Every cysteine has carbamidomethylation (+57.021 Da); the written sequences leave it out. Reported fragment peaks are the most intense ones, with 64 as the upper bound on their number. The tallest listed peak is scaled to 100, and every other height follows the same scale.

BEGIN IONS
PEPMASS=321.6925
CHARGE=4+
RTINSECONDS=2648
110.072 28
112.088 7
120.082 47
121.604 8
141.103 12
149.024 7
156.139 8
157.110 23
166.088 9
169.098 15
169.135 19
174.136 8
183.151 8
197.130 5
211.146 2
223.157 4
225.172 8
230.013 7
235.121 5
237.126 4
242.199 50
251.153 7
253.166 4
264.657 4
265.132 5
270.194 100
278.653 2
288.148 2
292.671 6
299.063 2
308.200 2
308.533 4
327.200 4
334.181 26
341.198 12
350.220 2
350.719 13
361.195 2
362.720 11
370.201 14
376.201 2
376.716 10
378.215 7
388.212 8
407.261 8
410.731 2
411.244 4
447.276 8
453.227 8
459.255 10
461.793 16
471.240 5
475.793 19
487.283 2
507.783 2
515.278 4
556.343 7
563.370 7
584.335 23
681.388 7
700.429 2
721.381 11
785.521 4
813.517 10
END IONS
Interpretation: RLPPVHIHPAF
Assignment confidence: 0.99
Formula: C62H94N18O12
Cleavages seen: 9 of 10
Organism: Homo sapiens
Precursor neutral mass: 1282.741 Da
Matched peaks: {"166.088": "y_1", "237.126": "y_2", "334.181": "y_3", "471.240": "y_4", "721.381": "y_6", "361.195": "y_6^2", "410.731": "y_7^2", "459.255": "y_8^2", "507.783": "y_9^2", "270.194": "b_2", "563.370": "b_5", "700.429": "b_6", "350.719": "b_6^2", "813.517": "b_7", "407.261": "b_7^2", "475.793": "b_8^2", "453.227": "y_4-H2O", "253.166": "b_2-NH3", "350.220": "b_3-NH3", "447.276": "b_4-NH3", "242.199": "a_2", "785.521": "a_7", "141.103": "int(PA-CO)", "169.098": "int(PA)", "169.135": "int(PV-CO)", "183.151": "int(LP-CO)", "197.130": "int(PV)", "211.146": "int(LP)", "223.157": "int(HI-CO)", "235.121": "int(HP)", "251.153": "int(HI)", "308.200": "int(LPP)", "388.212": "int(HIH)", "487.283": "int(VHIH)", "584.335": "int(PVHIH)", "681.388": "int(PPVHIH)", "110.072": "immonium H", "112.088": "immonium R-NH3", "120.082": "immonium F"}

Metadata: Taxonomy: Homo sapiens. The spectra were recorded with HCD fragmentation.